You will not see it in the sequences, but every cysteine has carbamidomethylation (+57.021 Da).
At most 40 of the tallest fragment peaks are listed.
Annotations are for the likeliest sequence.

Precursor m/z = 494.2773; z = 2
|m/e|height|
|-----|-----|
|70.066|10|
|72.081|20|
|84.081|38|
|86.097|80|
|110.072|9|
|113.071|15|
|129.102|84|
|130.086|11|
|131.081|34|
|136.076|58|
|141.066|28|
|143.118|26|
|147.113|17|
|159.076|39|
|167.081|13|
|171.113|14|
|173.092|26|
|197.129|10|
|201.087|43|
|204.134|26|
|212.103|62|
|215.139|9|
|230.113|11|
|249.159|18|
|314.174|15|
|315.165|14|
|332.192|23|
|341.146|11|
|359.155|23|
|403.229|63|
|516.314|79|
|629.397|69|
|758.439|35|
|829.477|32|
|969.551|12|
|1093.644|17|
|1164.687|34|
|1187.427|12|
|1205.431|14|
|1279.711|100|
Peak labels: 147.113 (y1) | 204.134 (y2) | 332.192 (y3) | 403.229 (y4) | 516.314 (y5) | 629.397 (y6) | 758.439 (y7) | 829.477 (y8) | 159.076 (b2) | 230.113 (b3) | 359.155 (b4) | 129.102 (y1-H2O) | 130.086 (y1-NH3) | 315.165 (y3-NH3) | 141.066 (b2-H2O) | 212.103 (b3-H2O) | 341.146 (b4-H2O) | 131.081 (a2) | 173.092 (int. TA) | 201.087 (int. AE) | 84.081 (imm(K-NH3)) | 86.097 (imm(L/I))
Peptide: GTAEIIAQGK
ID confidence: very high
Monoisotopic mass: 986.5397 Da
Mass error: +0.4 ppm
Bonds covered: 8 of 9

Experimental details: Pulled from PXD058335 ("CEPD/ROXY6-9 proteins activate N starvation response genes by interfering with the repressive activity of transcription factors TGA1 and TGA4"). Species sampled: Arabidopsis thaliana. Sample details: strain: Col-0; material: root; treatment: biotin 150 µM, 1 h; extract: streptavidin pull-down of biotinylated proteins. Cleaved with trypsin. MS used: Q Exactive HF. The software merged each recognised isotope cluster into one peak at charge 1.